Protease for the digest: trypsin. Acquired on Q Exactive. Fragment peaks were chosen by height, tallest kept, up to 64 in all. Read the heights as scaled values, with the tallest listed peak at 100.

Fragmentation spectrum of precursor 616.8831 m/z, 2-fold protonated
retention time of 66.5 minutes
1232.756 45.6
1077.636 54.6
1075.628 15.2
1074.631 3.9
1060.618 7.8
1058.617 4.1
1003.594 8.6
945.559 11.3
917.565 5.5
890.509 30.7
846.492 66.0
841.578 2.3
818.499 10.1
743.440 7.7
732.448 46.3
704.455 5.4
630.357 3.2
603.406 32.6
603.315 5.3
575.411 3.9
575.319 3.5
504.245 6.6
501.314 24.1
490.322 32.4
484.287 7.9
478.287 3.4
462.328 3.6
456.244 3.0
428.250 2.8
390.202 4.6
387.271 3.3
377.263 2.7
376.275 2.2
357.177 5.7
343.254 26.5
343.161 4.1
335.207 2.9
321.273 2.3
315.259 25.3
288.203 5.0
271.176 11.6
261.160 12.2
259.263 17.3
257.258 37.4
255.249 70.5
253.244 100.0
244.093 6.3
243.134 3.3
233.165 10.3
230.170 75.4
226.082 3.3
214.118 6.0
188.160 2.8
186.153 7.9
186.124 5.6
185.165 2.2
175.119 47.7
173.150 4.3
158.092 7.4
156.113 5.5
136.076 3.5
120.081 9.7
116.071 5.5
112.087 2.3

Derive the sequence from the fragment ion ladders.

The precursor is at m/z 616.8831, its charge is 2+, and its neutral mass is 1231.752 Da.

The y series is read from the C-terminus and starts from water plus a proton (19.018):
y1 175.119: +156.101 = R
y2 288.203: +113.084 = L/I
y3 387.271: +99.068 = V
y4 501.314: +114.043 = N
y5 630.357: +129.043 = E
y6 743.440: +113.083 = L/I
y7 890.509: +147.069 = F
Delta mass, final y ion to intact peptide (MH+): 342.25 = L/I with the terminal +229.16

From a start of one proton (1.007), the b ions read from the N-terminal end:
b1 343.254: +342.247 = L/I with the terminal +229.16
b2 490.322: +147.068 = F
b3 603.406: +113.084 = L/I
b4 732.448: +129.042 = E
b5 846.492: +114.044 = N
b6 945.559: +99.067 = V
Remaining mass between the last b ion and MH+ - H2O: 269.19 = a gap consistent with L/I + R

Match = (tmt)-IFLENVIR, mass (calc.) = 1231.749 Da. These steps cannot tell L from I.

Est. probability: 0.99
Fragment ions:
m/z 112.087: immonium R-NH3
m/z 120.081: immonium F
m/z 158.092: y1-NH3
m/z 175.119: y1
m/z 186.124: internal-NV-CO
m/z 214.118: internal-NV
m/z 226.082: internal-EN-H2O
m/z 230.170: whole tag
m/z 233.165: internal-FL-CO
m/z 243.134: internal-LE
m/z 244.093: internal-EN
m/z 261.160: internal-FL
m/z 271.176: y2-NH3
m/z 288.203: y2
m/z 315.259: a1
m/z 343.161: internal-ENV
m/z 343.254: b1
m/z 357.177: internal-LEN
m/z 387.271: y3
m/z 390.202: internal-FLE
m/z 456.244: internal-LENV
m/z 462.328: a2
m/z 484.287: y4-NH3
m/z 490.322: b2
m/z 501.314: y4
m/z 504.245: internal-FLEN
m/z 575.411: a3
m/z 603.406: b3
m/z 630.357: y5
m/z 704.455: a4
m/z 732.448: b4
m/z 743.440: y6
m/z 818.499: a5
m/z 846.492: b5
m/z 890.509: y7
m/z 917.565: a6
m/z 945.559: b6
m/z 1232.756: parent